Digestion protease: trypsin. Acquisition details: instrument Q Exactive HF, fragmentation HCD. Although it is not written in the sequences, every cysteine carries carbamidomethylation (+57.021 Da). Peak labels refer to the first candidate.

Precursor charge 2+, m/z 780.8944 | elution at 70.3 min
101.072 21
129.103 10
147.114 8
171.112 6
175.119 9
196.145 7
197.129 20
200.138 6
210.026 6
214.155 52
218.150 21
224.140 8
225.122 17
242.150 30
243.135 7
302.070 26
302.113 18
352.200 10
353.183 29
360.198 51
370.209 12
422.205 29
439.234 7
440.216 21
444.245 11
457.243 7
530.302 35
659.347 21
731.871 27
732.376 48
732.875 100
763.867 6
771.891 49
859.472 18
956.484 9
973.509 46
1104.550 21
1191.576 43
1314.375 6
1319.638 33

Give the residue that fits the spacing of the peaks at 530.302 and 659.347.
The gap is 129.045, which matches glutamate (E), residue mass 129.043.

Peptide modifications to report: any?
Nope.

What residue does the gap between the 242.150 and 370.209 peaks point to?
The observed gap, 128.059, agrees with the residue mass of glutamine (Q), 128.059.

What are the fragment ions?
- 214.16: a2
- 360.20: y3
- 771.89: precursor-H2O²⁺
- 973.51: y9
- 1191.58: y11
- 530.30: y5
- 1319.64: y12
- 242.15: b2
- 353.18: b3-NH3
- 101.07: a1
- 659.35: y6
- 440.22: b4-NH3
- 1104.55: y10
- 859.47: y8
- 225.12: b2-NH3
- 370.21: b3
- 352.20: b3-H2O
- 175.12: y1
- 956.48: y9-NH3
- 224.14: b2-H2O
- 439.23: b4-H2O
- 243.14: int(LE)
- 457.24: b4
- 171.11: int(GI)

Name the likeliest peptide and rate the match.
QIQSMNSLEGIANR
Confidence in the match: very high, 99%

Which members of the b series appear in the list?
b2, b3 and b4.